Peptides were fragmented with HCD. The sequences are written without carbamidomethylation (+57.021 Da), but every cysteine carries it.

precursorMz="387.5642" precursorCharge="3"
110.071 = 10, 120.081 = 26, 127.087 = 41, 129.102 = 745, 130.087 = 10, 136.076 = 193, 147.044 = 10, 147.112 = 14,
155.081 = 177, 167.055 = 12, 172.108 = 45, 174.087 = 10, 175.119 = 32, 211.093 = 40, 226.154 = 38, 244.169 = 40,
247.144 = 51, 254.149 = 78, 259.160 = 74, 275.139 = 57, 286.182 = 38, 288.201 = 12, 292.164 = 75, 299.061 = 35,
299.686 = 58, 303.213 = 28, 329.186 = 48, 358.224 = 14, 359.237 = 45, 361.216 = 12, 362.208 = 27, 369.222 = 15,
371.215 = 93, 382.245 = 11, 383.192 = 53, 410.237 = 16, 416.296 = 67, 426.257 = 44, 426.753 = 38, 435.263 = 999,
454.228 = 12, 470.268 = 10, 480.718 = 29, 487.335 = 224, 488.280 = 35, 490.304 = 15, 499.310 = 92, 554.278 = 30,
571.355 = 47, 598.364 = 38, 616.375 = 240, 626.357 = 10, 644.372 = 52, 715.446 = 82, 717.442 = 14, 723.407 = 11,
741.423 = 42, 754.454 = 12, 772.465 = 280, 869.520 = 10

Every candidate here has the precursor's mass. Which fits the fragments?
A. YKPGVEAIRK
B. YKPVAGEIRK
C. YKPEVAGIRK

The peptide is YKPGVEAIRK (A). Totals of matched b and y ions: 13 for A, 9 for B and 8 for C.

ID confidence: 99%
Annotation: 127.087 -> PG-CO internal; 129.102 -> y1-H2O; 130.087 -> y1-NH3; 136.076 -> imm. Y; 147.112 -> y1; 155.081 -> PG internal; 226.154 -> KP internal; 244.169 -> y4²⁺; 254.149 -> PGV internal; 275.139 -> b2-NH3; 292.164 -> b2; 299.686 -> y5-H2O²⁺; 303.213 -> y2; 358.224 -> y6²⁺; 382.245 -> KPGV internal; 383.192 -> PGVE internal; 416.296 -> y3; 426.257 -> y8-H2O²⁺; 426.753 -> y8-NH3²⁺; 435.263 -> y8²⁺; 454.228 -> PGVEA internal; 470.268 -> EAIR internal; 487.335 -> y4; 490.304 -> y9-H2O²⁺; 499.310 -> y9²⁺; 598.364 -> y5-H2O; 616.375 -> y5; 715.446 -> y6; 754.454 -> y7-H2O; 772.465 -> y7; 869.520 -> y8